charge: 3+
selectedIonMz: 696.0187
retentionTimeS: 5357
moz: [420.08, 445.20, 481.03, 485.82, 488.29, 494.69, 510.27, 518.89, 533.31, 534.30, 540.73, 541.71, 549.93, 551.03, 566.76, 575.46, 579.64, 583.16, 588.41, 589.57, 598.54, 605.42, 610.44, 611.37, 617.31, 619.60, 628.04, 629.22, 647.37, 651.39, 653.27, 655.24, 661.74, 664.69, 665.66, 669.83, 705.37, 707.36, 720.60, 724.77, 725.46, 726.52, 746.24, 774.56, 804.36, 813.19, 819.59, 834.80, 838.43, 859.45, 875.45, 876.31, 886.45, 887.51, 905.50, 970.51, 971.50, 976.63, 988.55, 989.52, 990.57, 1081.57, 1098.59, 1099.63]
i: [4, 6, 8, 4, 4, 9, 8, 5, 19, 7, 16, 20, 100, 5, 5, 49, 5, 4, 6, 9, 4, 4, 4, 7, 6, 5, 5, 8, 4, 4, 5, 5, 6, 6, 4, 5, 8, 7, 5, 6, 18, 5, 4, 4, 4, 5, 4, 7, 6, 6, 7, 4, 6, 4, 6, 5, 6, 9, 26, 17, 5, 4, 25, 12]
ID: SVQFGQK[+43.0058]GIPYLNTYDGR (0.90)
PTMs: carbamylation on K7
Theoretical neutral mass: 2085.0280 Da
Share of listed intensity explained: 46%
Protein match: 40S ribosomal protein S4 (CFC21_005863, A0A9R1DL88)
Marked peaks: 549.93 y9++ | 988.55 b9+ | 1098.59 y9+ | 725.46 y6+ | 989.52 b9+ 13C | 540.73 y9-H2O++ | 1099.63 y9+ 13C | 494.69 b9++ | 510.27 y4+ | 875.45 b8+ | 611.37 y5+ | 707.36 y6-H2O+ | 838.43 y7+ | 886.45 y15++ | 726.52 y6+ 13C | 647.37 b6+ | 876.31 b8+ 13C

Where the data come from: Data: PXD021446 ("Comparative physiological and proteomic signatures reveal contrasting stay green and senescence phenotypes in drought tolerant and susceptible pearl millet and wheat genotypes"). The study's record names Triticum aestivum and [Pennisetum] glaucum subsp. monodii. Sample details: extract: total protein, SDS-PAGE pre-fractionated, in-gel tryptic digest. Proteins were digested with trypsin. Acquisition details: instrument LTQ Orbitrap Elite, fragmentation CID. Expect fragment mass errors of up to 0.5 m/z.